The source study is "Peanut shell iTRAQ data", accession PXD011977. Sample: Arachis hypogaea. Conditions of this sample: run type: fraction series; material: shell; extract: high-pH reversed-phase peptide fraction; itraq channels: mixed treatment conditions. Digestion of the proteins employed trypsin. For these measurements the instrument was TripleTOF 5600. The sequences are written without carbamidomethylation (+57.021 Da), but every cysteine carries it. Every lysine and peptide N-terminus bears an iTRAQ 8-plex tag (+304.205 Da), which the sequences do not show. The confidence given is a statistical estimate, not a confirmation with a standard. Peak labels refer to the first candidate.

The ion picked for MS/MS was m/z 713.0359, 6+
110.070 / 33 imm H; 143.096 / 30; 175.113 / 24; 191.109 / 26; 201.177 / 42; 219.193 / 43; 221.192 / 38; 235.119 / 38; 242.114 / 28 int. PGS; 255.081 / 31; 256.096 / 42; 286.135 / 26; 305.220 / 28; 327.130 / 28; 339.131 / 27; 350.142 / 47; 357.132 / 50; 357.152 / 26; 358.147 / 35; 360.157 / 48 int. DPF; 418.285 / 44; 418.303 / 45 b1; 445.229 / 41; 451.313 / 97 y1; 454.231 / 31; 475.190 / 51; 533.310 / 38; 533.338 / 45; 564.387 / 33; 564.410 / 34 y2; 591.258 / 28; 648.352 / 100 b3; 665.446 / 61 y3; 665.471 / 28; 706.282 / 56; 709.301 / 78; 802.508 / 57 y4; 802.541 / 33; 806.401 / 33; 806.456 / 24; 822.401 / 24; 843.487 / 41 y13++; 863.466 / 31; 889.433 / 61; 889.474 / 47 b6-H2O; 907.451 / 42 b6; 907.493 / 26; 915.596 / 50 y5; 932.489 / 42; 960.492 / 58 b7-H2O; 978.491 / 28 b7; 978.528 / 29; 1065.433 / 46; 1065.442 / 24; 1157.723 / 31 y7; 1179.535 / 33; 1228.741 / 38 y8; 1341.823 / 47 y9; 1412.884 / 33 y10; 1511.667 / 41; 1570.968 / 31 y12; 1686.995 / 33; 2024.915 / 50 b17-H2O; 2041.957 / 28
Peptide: LDDTGTAPGSDPHDPFDLFADVDASALAELLHTLK - 90%
Monoisotopic mass: 4272.1688 Da | Precursor error: +0.7 ppm | Share of listed intensity explained: 39% | Backbone bonds with an ion: 15 of 34 | Species: Arachis hypogaea | Measured neutral mass: 4272.172 Da | Residues whose order the peaks leave open: T4-T6, P8-V22, A24-S25, E29-L30